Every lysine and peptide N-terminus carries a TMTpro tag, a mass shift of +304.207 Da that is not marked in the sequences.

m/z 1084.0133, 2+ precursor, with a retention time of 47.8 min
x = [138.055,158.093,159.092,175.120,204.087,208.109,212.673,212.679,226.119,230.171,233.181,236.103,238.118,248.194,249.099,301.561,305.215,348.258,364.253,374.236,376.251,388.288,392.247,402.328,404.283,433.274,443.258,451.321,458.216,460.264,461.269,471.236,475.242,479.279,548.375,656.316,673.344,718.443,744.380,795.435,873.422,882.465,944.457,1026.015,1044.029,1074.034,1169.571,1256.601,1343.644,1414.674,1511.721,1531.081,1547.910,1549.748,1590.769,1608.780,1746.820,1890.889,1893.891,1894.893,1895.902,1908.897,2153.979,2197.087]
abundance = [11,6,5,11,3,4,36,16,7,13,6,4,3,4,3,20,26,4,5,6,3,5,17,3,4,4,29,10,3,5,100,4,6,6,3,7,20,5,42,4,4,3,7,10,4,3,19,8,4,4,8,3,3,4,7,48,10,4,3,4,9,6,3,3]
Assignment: SS(ph)PPASSPQAEAPTGGWR (near certain)
PTMs: phosphorylation on S2
Molecular formula: C84[13C]7H141N24[15N]2O33P
Calculated monoisotopic mass: 2166.0068 Da
Cleavages seen: 13 of 17
Protein: G protein-coupled receptor kinase (GRK6, O70296)
Location: 572-589
Species: Mus musculus
Neutral mass: 2166.012 Da
Order not shown by the fragments: P8-Q9, P13-T14, G15-W17
Matched peaks:
158.093	y1-NH3
159.092	immonium W
175.120	y1
226.119	internal PQ
305.215	whole tag
364.253	a1
392.247	b1
458.216	y4-NH3
461.269	b2-H3PO4
475.242	y4
656.316	y6-NH3
673.344	y6
744.380	y7
873.422	y8
944.457	y9
1169.571	y11
1256.601	y12
1343.644	y13
1414.674	y14
1511.721	y15
1590.769	y16-H2O
1608.780	y16

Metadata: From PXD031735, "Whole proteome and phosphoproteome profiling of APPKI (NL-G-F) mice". The sample was sourced from Mus musculus. Sample details: material: brain. enzyme=trypsin. Instrument: Q Exactive HF, HCD.